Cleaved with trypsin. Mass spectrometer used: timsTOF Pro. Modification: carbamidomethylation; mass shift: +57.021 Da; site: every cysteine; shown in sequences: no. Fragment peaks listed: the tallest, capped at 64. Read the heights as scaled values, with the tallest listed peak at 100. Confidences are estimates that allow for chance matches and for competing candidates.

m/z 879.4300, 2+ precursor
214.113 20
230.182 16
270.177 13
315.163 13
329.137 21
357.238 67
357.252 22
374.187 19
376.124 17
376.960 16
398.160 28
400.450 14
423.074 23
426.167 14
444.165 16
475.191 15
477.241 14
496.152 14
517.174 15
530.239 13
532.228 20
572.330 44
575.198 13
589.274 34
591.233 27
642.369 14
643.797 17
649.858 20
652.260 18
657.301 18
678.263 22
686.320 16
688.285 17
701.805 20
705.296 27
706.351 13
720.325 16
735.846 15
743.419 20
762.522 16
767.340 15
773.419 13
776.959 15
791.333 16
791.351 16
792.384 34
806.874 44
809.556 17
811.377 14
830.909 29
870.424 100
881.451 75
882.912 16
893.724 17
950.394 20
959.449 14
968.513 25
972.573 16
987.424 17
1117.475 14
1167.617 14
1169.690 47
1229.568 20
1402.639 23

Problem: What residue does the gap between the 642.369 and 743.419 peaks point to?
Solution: The spacing comes out at 101.050. That corresponds to threonine (T), residue mass 101.048.

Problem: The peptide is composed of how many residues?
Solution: Residues: 17.

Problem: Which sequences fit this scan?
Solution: PGSSDFSLSHTLGDPIK, probability 99%

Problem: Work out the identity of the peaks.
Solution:
y3+	357.252
y6+	642.369
y7+	743.419
y11+	1167.617
y16++	830.909
b4+	329.137
b5+	444.165
b6+	591.233
b7+	678.263
b8+	791.351
b12+	1229.568
b13++	643.797
y13-H2O++	706.351
a3+	214.113
precursor-H2O++	870.424

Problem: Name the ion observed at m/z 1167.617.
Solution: Peak at m/z 1167.617, assigned y11+: the last 11 residues (SLSHTLGDPIK), charge 1+.

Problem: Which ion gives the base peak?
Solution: Ion precursor-H2O++ is the peak at m/z 870.424: the whole peptide after loss of water.

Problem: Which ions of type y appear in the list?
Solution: y3, y6, y7, y11 and y16.

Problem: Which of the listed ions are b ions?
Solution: b4, b5, b6, b7, b8, b12 and b13.